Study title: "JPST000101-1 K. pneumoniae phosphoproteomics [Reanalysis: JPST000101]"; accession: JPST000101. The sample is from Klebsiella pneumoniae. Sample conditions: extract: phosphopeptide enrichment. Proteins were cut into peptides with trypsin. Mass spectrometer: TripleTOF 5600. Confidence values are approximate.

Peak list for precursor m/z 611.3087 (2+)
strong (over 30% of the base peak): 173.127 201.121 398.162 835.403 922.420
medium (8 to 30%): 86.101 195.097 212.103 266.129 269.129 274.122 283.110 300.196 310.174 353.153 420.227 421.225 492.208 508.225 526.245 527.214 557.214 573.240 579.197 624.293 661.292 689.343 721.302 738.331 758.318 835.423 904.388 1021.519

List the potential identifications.
SLVSPNGEQYK
Conf.: 99%
Not ruled out: none

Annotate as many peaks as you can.
y2 +YK (310.17) | y5 +GEQ (624.29) | y6 +N (738.33) | y8 +SP (922.42) | b2 +SL (201.12) | y6-NH3 (721.30) | a2 (173.13) | int. PN (212.10) | int. PNGE (398.16)

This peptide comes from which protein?
Aerobic respiration control protein ArcA (arcA, A6TI15), residues 150 to 160.